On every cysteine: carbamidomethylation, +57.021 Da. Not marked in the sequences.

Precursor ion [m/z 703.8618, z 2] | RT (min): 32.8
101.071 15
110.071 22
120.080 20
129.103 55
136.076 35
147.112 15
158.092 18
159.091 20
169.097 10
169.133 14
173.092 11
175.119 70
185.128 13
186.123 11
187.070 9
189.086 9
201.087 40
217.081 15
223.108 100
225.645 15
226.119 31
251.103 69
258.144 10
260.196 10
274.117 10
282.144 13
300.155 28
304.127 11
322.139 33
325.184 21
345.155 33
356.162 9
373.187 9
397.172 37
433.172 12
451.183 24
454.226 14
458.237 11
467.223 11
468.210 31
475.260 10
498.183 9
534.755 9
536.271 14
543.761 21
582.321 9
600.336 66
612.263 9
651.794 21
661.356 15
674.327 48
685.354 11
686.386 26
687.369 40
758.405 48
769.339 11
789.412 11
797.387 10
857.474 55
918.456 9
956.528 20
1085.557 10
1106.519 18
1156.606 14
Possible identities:
* SYAEVVASPQVEK	99%
Error: +0.1 ppm
Observed mass: 1405.709 Da
Order not shown by the fragments: S1-Y2, P9-E12
Annotated peaks: 223.108 a(2)+; 251.103 b(2)+; 600.336 y(5)+; 129.103 y(1)-H2O+; 857.474 y(8)+; 758.405 y(7)+; 687.369 y(6)+; 136.076 imm(Y); 322.139 b(3)+; 300.155 internal AEV; 451.183 b(4)+; 325.184 internal PQV; 147.112 y(1)+; 101.071 imm(Q); 282.144 internal AEV-H2O; 433.172 b(4)-H2O+; 304.127 b(3)-H2O+; 258.144 y(2)-H2O+; 582.321 y(5)-H2O+

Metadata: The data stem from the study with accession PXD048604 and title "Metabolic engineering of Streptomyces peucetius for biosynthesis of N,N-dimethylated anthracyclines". The sample material stems from Streptomyces peucetius subsp. caesius. Peptides were produced with trypsin as the protease. Spectra were acquired by HCD fragmentation; the instrument was Q Exactive HF.